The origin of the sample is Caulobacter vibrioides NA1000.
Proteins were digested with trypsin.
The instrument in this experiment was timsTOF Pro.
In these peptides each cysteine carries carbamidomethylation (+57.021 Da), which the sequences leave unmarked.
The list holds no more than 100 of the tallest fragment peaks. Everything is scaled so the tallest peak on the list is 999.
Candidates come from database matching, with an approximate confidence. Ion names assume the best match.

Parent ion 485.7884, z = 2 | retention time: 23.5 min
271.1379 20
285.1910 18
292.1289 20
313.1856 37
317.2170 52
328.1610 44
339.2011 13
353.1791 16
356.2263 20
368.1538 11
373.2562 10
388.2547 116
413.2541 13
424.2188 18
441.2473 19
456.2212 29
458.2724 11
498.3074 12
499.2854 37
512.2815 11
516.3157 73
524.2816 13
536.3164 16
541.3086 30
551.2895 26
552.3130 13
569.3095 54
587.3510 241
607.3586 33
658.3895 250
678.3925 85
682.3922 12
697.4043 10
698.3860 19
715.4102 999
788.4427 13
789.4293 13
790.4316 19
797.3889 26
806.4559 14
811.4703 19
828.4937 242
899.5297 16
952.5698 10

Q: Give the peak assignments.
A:
| m/z | ion |
|---|---|
| 317.2170 | y3 |
| 388.2547 | y4 |
| 516.3157 | y5 |
| 587.3510 | y6 |
| 658.3895 | y7 |
| 715.4102 | y8 |
| 828.4937 | y9 |
| 899.5297 | y10 |
| 313.1856 | b4 |
| 499.2854 | y5-NH3 |
| 698.3860 | y8-NH3 |
| 811.4703 | y9-NH3 |
| 806.4559 | b10-H2O |
| 285.1910 | a4 |
| 271.1379 | int AAQ |
| 328.1610 | int GAAQ |

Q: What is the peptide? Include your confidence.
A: AALGAAQAGLK (very high)
Probable second peptide in the scan: YQAAYVVR, 2+, precursor 485.26. Ions: b2 292.1289, y3 373.2562, y4 536.3164, y5 607.3586, y6 678.3925